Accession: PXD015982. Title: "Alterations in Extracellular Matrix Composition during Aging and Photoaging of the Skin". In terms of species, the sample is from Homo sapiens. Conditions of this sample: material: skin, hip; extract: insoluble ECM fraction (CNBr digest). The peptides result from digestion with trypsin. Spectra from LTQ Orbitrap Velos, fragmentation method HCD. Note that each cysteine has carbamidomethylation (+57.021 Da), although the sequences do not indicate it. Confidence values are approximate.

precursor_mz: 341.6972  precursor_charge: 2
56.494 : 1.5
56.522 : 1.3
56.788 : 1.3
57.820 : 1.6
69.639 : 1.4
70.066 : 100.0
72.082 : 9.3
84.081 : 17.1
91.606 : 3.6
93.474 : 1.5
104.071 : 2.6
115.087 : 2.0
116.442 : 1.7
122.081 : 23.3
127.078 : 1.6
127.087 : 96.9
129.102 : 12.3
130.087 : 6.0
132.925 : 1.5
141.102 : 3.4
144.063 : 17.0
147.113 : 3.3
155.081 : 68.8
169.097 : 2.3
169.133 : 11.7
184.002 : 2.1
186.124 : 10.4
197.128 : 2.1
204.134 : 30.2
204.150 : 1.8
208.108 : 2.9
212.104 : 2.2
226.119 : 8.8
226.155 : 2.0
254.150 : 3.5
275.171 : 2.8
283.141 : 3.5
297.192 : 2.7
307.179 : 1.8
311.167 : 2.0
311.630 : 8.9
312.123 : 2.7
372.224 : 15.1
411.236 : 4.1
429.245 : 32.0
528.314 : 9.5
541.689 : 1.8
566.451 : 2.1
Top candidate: GPVGPAGK
Certainty: 0.99
Close rivals: none
PTMs: none
Chemical formula: C30H51N9O9
Calculated mass: 681.3810 Da
Mass error: -1.6 ppm
Cleavages seen: 6 of 7
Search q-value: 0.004
Specificity: one end was not made by the enzyme
Fragment assignments:
56.494 : 1.5 = n/a
56.522 : 1.3 = n/a
56.788 : 1.3 = n/a
57.820 : 1.6 = n/a
69.639 : 1.4 = n/a
70.066 : 100.0 = imm P
72.082 : 9.3 = imm V
84.081 : 17.1 = imm K-NH3
91.606 : 3.6 = n/a
93.474 : 1.5 = n/a
104.071 : 2.6 = n/a
115.087 : 2.0 = n/a
116.442 : 1.7 = n/a
122.081 : 23.3 = n/a
127.078 : 1.6 = n/a
127.087 : 96.9 = a2
129.102 : 12.3 = y1-H2O
130.087 : 6.0 = y1-NH3
132.925 : 1.5 = n/a
141.102 : 3.4 = PA-CO internal
144.063 : 17.0 = n/a
147.113 : 3.3 = y1
155.081 : 68.8 = b2
169.097 : 2.3 = PA internal
169.133 : 11.7 = PV-CO internal
184.002 : 2.1 = n/a
186.124 : 10.4 = y2-H2O
197.128 : 2.1 = PV internal
204.134 : 30.2 = y2
204.150 : 1.8 = n/a
208.108 : 2.9 = n/a
212.104 : 2.2 = n/a
226.119 : 8.8 = GPA internal
226.155 : 2.0 = a3
254.150 : 3.5 = b3
275.171 : 2.8 = y3
283.141 : 3.5 = GPAG internal
297.192 : 2.7 = n/a
307.179 : 1.8 = n/a
311.167 : 2.0 = b4
311.630 : 8.9 = n/a
312.123 : 2.7 = n/a
372.224 : 15.1 = y4
411.236 : 4.1 = n/a
429.245 : 32.0 = y5
528.314 : 9.5 = y6
541.689 : 1.8 = n/a
566.451 : 2.1 = n/a